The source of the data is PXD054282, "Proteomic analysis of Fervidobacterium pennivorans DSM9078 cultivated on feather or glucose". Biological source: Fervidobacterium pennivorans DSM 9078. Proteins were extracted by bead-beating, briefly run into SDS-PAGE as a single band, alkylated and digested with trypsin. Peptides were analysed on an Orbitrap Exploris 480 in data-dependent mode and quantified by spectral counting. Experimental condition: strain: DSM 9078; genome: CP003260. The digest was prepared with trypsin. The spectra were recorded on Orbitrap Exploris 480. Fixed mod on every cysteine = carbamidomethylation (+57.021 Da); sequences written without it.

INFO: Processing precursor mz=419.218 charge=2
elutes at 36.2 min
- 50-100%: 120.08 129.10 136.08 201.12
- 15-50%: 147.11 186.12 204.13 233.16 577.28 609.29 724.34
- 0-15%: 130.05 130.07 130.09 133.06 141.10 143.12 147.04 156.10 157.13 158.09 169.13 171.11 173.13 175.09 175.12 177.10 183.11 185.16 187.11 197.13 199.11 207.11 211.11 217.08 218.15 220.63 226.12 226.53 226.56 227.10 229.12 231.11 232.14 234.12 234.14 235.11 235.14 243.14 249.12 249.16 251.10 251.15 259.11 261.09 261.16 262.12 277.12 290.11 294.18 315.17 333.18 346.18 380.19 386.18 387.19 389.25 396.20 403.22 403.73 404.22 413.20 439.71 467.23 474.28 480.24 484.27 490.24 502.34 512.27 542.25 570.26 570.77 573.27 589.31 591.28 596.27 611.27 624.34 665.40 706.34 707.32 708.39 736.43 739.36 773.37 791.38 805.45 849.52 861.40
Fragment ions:
175.12: y1 +R
403.22: y3 +PM
490.24: y4 +S
577.28: y5 +S
724.34: y6 +F
261.16: b2 +IF
158.09: y1-17
386.18: y3-17
706.34: y6-18
707.32: y6-17
233.16: a2
120.08: imm. F
ID: IFSSPMR
Conf.: almost certain, 98%
Next best: none close
Modifications: none
Calculated monoisotopic mass: 836.4215 Da
Explained intensity: 23%
Bonds covered: 5 of 6
Protein: Fructose-2,6-bisphosphatase (Ferpe_0167, H9U9X5)
Taxon: Fervidobacterium pennivorans
Measured neutral mass: 836.421 Da
Order not fixed by the main ion series: P5-M6